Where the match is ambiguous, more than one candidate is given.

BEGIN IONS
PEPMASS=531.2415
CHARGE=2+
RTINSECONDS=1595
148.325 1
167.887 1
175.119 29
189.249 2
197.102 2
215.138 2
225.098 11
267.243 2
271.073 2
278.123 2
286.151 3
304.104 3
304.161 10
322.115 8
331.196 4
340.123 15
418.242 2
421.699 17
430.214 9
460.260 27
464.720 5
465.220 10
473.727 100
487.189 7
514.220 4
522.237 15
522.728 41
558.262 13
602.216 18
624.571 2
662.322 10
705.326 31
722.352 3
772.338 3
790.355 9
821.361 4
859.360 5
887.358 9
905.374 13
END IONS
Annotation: 175.119 is y1, 304.161 is y2, 460.260 is y3, 722.352 is y5, 430.214 is y6++, 473.727 is y7++, 340.123 is b3, 487.189 is b4, 602.216 is b5, 887.358 is b7, 286.151 is y2-H2O, 558.262 is y4-NH3, 705.326 is y5-NH3, 421.699 is y6-NH3++, 464.720 is y7-H2O++, 322.115 is b3-H2O, 859.360 is a7, 522.237 is prec-H2O++, 522.728 is prec-NH3++, 197.102 is int SH-CO, 225.098 is int SH
Best match: DSHFDRER
Match probability: 99%
Other possibilities: -
Formula: C43H64N16O16 | Precursor mass error: -0.2 ppm | Explained intensity: 83% | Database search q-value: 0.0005 | Measured neutral mass: 1060.468 Da

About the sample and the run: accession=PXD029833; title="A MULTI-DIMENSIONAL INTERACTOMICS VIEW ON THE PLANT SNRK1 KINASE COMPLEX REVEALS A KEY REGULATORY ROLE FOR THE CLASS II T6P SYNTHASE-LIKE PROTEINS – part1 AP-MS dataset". Origin (species): Arabidopsis thaliana. The digestion used trypsin.